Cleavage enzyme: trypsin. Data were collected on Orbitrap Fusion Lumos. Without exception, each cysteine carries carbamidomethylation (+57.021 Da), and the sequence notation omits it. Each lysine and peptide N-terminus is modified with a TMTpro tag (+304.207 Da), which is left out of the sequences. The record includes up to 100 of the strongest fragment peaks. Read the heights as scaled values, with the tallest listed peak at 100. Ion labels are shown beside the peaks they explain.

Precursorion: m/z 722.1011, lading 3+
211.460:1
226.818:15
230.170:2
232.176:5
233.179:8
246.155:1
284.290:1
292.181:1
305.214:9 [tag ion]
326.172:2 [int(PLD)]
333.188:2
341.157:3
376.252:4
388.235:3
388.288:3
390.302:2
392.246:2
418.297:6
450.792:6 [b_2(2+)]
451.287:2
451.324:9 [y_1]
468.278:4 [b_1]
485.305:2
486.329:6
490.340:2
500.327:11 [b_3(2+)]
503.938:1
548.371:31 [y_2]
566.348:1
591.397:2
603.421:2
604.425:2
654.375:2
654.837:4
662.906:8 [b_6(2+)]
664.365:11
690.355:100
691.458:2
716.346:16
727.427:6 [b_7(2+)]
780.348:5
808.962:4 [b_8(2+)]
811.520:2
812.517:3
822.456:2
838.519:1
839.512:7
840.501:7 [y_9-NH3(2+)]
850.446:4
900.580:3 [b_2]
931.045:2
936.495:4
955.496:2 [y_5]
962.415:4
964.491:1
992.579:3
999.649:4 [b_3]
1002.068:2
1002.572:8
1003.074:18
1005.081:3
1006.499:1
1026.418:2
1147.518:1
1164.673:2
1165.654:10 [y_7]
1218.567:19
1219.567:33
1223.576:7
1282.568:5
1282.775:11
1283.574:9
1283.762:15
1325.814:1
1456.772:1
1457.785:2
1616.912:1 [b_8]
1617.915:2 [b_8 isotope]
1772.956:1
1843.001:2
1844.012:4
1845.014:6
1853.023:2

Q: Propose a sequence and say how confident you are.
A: YKVPLDEYPK 0.99
Probable co-eluting peptide: LMDWNM(ox)SAR, 2+, precursor 722.36. Ions: y_2 246.16, y_3 333.19, b_3 664.37, y_6 780.35, b_4 850.45, b_5 964.49, y_8 1026.42